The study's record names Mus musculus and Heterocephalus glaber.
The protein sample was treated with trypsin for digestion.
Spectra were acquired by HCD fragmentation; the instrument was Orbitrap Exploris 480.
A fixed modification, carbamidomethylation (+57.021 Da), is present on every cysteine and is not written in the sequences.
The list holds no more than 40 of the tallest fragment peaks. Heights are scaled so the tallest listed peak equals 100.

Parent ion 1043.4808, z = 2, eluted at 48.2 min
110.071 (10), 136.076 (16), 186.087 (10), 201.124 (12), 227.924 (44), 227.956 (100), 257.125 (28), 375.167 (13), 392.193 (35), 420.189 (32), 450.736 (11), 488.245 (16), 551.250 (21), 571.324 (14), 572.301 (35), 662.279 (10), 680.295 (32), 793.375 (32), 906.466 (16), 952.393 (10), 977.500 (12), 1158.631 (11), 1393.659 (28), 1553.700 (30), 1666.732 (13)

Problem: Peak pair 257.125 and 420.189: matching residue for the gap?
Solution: The observed gap, 163.064, agrees with the residue mass of tyrosine (Y), 163.063.

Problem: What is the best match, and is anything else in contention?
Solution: GAGAYICGEETALIESMEGK
Chance of being right: 99%

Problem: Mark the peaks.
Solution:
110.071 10 ?
136.076 16 immonium Y
186.087 10 b_3+
201.124 12 ?
227.924 44 ?
227.956 100 ?
257.125 28 b_4+
375.167 13 ?
392.193 35 a_5+
420.189 32 b_5+
450.736 11 ?
488.245 16 ?
551.250 21 y_5+
571.324 14 ?
572.301 35 ?
662.279 10 y_6-H2O+
680.295 32 y_6+
793.375 32 y_7+
906.466 16 y_8+
952.393 10 ?
977.500 12 y_9+
1158.631 11 ?
1393.659 28 y_13+
1553.700 30 y_14+
1666.732 13 ?

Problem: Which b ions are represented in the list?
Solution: b3, b4 and b5.

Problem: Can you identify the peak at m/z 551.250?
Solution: m/z 551.250 is due to y_5+, that is, the last 5 residues (SMEGK), charge 1+.

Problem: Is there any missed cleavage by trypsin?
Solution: Missed cleavages: none.

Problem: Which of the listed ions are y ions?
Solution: y5, y6, y7, y8, y9, y13 and y14.